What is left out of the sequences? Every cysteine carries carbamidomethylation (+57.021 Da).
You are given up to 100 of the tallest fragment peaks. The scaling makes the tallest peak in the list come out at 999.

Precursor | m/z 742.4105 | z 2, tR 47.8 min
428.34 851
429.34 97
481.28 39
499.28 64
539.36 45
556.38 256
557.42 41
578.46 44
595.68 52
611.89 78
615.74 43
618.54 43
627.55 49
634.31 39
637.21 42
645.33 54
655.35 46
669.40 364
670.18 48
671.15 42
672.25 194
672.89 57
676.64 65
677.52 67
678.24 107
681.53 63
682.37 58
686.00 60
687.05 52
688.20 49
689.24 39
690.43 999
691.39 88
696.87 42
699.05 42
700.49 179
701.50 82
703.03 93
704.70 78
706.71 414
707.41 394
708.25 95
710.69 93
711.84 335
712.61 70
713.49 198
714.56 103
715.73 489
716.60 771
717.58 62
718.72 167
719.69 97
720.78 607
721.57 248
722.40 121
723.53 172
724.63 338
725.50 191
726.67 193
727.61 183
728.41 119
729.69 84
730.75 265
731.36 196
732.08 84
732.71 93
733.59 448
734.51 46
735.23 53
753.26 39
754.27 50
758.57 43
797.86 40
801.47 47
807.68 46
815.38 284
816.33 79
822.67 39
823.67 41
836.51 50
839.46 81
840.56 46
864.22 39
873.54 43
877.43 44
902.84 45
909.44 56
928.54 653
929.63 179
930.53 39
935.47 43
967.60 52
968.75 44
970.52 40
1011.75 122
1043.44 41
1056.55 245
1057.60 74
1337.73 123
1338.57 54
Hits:
  [+43.0058]-GDVTTQVALQPALK [0.35]
  another sequence or form [0.65]
Measured neutral mass: 1482.806 Da
Marked peaks:
- 428.34: y4
- 429.34: y4 M+1
- 499.28: b5-18
- 539.36: y5-17
- 556.38: y5
- 557.42: y5 M+1
- 645.33: b6
- 669.40: y6
- 733.59: precursor-18^2
- 815.38: b8
- 816.33: b8 M+1
- 839.46: y8
- 840.56: y8 M+1
- 928.54: b9
- 929.63: b9 M+1
- 967.60: y9
- 1056.55: b10
- 1057.60: b10 M+1
- 1337.73: b13
- 1338.57: b13 M+1

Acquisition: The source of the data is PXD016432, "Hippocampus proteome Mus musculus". The sample material stems from Mus musculus. Digested with trypsin. Instrument: Orbitrap Fusion ETD; fragmentation: CID. Fragments were measured at unit resolution, so match them within 0.5 m/z.